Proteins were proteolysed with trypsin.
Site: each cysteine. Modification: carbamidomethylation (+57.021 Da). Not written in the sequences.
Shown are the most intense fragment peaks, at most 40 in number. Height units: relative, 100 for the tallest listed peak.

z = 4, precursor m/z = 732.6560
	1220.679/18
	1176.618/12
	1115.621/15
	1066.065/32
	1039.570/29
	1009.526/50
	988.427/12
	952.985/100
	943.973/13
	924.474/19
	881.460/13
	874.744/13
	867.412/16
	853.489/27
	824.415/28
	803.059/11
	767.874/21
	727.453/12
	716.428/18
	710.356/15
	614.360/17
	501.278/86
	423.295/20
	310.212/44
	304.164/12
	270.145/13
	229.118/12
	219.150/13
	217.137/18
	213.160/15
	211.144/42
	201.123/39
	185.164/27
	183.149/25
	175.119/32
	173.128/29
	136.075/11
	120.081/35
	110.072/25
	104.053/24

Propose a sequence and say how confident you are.
1. LSSTVPLVILGSLLDDQHWHSVLLER (confidence 99%)

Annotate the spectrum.
110.07: H immonium
173.13: a2
175.12: y1
183.15: internal PL-CO
185.16: internal LV-CO
201.12: b2
211.14: internal PL
213.16: internal LV
229.12: internal LD
270.15: b3-H2O
304.16: y2
310.21: internal VPL
423.30: internal PLVI
710.36: y11 2+
716.43: y6
767.87: y12 2+
824.42: y13 2+
853.49: y7
924.47: y15 2+
943.97: y16-H2O 2+
952.99: y16 2+
1009.53: y17 2+
1039.57: y8
1066.07: y18 2+
1176.62: y9
1220.68: y21 2+

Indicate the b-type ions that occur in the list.
b2.

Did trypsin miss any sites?
It has none.

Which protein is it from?
Contactin-associated protein like 5-1 (Cntnap5a, Q0V8T9), residues 251 to 276.

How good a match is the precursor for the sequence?
m/z (calc) = 732.6552; error = +1.1 ppm.